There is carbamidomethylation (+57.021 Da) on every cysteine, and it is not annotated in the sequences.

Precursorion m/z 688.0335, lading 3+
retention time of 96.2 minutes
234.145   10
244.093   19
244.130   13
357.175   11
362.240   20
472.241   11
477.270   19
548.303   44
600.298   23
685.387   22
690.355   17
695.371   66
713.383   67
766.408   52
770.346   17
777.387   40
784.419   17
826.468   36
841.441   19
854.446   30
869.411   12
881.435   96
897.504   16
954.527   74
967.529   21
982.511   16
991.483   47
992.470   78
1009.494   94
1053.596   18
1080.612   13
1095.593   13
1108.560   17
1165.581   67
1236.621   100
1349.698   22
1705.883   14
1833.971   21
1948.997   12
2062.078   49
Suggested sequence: LDKDQLIAGVQDAFADKSK (99%)
Modifications: none
Calculated monoisotopic mass: 2061.0742 Da
Backbone bonds with an ion: 17 of 18
Measured neutral mass: 2061.079 Da
Peaks accounted for: y2 234.145, y3 362.240, y4 477.270, y5 548.303, y6 695.371, y7 766.408, y8 881.435, y9 1009.494, y10 1108.560, y11 1165.581, y12 1236.621, y13 1349.698, y16 1705.883, y17 1833.971, y18 1948.997, b4 472.241, b5 600.298, b6 713.383, b7 826.468, b8 897.504, b9 954.527, b10 1053.596, y9-18 991.483, y9-17 992.470, a6 685.387, parent 2062.078, DQ internal 244.093, DK internal 244.130, DQL internal 357.175

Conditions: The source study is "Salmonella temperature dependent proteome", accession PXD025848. Taxonomy: Salmonella enterica subsp. enterica serovar Typhimurium str. 14028S. Sample details: strain: 14028s (NCTC 12023); genotype: wild type; material: whole cell lysate; treatment: growth temperature 20 °C; medium: LB medium. Digestion enzyme: trypsin. Which instrument? Q Exactive.